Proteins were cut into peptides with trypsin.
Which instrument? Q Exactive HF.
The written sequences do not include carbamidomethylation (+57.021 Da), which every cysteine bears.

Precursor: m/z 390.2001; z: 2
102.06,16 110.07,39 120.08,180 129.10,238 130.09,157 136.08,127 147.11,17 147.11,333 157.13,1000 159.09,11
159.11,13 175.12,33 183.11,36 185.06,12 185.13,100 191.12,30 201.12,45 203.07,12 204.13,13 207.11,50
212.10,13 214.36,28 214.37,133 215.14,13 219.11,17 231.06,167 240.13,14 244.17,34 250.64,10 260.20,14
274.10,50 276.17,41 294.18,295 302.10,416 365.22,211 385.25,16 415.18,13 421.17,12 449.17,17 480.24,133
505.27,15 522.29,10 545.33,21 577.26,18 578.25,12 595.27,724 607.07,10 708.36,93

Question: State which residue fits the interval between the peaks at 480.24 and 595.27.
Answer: Spacing 115.03 -> aspartate (D), residue mass 115.03.

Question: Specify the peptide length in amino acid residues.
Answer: A total of 7 residues.

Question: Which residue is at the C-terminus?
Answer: Lysine, symbol K.

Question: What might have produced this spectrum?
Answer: AIDDAFK
Est. probability: 99%
Could also be: none

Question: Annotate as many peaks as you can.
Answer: 120.08 F immonium | 129.10 y1-H2O | 130.09 y1-NH3 | 147.11 y1 | 157.13 a2 | 185.13 b2 | 191.12 int(AF-CO) | 203.07 int(DD-CO) | 219.11 int(AF) | 231.06 int(DD) | 276.17 y2-H2O | 294.18 y2 | 302.10 int(DDA) | 365.22 y3 | 415.18 b4 | 449.17 int(DDAF) | 480.24 y4 | 577.26 y5-H2O | 578.25 y5-NH3 | 595.27 y5 | 708.36 y6

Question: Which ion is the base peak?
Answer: For m/z 157.13, the assignment is a2: the first 2 residues (AI), charge 1+, minus CO.

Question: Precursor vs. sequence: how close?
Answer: The calculated m/z is 390.2003, so the error is -0.6 ppm.

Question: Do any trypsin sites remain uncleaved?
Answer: Missed cleavages: none.